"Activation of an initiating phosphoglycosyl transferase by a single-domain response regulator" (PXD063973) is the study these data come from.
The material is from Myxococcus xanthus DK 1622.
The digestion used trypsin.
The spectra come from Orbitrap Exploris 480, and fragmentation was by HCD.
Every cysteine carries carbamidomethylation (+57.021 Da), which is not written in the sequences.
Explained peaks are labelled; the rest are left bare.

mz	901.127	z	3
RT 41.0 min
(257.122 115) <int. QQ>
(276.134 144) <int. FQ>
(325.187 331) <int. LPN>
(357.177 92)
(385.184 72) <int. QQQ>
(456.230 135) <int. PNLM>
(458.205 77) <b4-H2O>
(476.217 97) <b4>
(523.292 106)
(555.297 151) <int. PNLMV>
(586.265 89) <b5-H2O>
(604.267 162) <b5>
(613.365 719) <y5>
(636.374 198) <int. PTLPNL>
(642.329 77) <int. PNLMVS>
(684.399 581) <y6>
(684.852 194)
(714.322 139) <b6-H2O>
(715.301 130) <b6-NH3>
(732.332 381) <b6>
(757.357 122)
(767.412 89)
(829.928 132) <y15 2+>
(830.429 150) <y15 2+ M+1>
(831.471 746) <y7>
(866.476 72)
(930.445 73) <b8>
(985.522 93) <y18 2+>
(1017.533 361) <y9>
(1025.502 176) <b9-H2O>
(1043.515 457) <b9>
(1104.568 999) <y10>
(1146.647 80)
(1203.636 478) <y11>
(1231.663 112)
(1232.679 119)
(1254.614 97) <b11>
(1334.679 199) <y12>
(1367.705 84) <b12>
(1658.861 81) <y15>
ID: EAFQQQPTLPNLMVSDAFAPVLER 0.99
Modifications: none | Source protein: 6-phosphogluconate dehydrogenase, decarboxylating (gnd, Q1DDR1) | Measured neutral mass: 2700.359 Da | Order not fixed by the main ion series: E1-Q4, P7-T8, P10-N11, D16-A17, P20-R24